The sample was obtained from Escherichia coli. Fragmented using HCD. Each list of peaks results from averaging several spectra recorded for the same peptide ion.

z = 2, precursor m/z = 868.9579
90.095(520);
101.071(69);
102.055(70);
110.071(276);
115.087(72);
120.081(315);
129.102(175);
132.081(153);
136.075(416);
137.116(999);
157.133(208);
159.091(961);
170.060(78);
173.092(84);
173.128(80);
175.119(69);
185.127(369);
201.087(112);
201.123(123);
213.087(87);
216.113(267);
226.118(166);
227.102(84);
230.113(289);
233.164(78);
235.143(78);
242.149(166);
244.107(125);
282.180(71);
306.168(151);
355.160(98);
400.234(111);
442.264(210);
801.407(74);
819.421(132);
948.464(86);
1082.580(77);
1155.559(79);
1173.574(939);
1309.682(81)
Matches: {"ALGWK(+8)PQETFESGIR(+10)": "99%"}
PTMs: a heavy SILAC label on K5 and a heavy SILAC label on R15; Elemental formula: C66[13C]12H119N15[15N]6O23; Explained intensity: 51%; Bond coverage: 7 of 14; Order not shown by the fragments: A1-L2, P6-Q7, T9-E11, S12-R15
Ions assigned:
101.071  Imm-Q
102.055  Imm-E
120.081  Imm-F
157.133  a2+
159.091  Imm-W
185.127  b2+
216.113  int GW-CO
226.118  int PQ
242.149  b3+
244.107  int GW
355.160  int PQE
442.264  y4+
801.407  y7-H2O+
819.421  y7+
948.464  y8+
1155.559  y10-H2O+
1173.574  y10+
1309.682  y11+